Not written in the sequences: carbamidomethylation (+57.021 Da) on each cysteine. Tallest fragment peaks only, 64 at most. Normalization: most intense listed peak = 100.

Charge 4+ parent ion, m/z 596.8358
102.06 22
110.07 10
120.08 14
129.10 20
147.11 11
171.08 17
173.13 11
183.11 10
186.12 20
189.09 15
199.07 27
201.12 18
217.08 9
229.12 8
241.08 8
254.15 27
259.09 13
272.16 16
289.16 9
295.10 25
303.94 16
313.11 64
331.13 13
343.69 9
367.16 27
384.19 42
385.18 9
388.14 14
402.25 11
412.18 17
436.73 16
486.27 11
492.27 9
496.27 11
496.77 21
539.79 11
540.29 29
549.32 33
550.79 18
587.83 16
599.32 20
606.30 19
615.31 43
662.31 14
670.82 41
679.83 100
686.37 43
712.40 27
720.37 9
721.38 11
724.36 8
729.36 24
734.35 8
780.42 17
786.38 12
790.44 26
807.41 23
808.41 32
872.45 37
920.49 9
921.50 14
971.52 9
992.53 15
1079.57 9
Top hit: IRAEELLDGIQDKIPTFQGLK (0.90)
Mods: none
Chemical formula: C107H178N28O33
Explained intensity: 12%
Bond coverage: 5 of 20
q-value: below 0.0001
From protein: N-acetylneuraminate lyase (Npl, Q9DCJ9)
Location: 153-173
Labelled peaks:
102.06 immonium E
120.08 immonium F
129.10 y1-H2O
147.11 y1
599.32 b5
712.40 b6
780.42 y14 2+
790.44 y7
Probably co-isolated: ESNVEEEVWHFLRN [z=3] - b2 217.08, y2 289.16, b3 331.13, y3 402.25, y4 549.32, y5 686.37, y6 872.45, y7 971.52

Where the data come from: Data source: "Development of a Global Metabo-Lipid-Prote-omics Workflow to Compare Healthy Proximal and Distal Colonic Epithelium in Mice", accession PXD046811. Organism(s): Mus musculus. Sample conditions: genotype: wild type; health: healthy. The protein sample was treated with trypsin for digestion. Mass spectrometer: Q Exactive HF-X. Fragmentation method: HCD.